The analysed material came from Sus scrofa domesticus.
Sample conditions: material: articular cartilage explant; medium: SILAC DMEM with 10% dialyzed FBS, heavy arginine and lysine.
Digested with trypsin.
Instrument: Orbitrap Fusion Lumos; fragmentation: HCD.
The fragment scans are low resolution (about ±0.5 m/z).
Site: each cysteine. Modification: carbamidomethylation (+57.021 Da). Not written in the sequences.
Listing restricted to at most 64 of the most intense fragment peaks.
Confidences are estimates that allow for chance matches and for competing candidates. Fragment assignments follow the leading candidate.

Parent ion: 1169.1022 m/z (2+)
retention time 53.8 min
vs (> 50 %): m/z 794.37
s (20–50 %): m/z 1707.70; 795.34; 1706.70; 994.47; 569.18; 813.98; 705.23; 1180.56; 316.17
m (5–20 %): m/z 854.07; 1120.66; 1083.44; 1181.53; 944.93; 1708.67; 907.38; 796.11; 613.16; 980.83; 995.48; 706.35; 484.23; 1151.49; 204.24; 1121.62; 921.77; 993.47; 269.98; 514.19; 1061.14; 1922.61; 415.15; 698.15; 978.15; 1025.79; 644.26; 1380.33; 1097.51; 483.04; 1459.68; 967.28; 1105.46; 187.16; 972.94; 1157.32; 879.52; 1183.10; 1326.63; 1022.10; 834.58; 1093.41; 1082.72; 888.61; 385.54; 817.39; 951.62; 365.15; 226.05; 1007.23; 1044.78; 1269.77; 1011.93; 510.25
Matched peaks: 569.18 (y5), 794.37 (y7), 907.38 (y8), 994.47 (y9), 1093.41 (y10), 1180.56 (y11), 1706.70 (y16), 854.07 (y16(2+)), 1922.61 (y18), 1011.93 (y19(2+)), 187.16 (b2), 316.17 (b3), 415.15 (b4), 1157.32 (b11), 269.98 (y2-H2O), 484.23 (b5-H2O), 613.16 (b6-H2O), 1326.63 (b13-NH3), 795.34 (y7 13C), 995.48 (y9 13C), 1181.53 (y11 13C), 1707.70 (y16 13C)
Best candidate: SVEVSEPDNSLSVSIPQPSPLR
Probability: 0.99
Share of listed intensity explained: 53%; Measured neutral mass: 2336.190 Da; Peptide ends: one end was not made by the enzyme; Residues whose order the peaks leave open: S1-V2, S5-E6, P7-L11, P16-Q17, P18-R22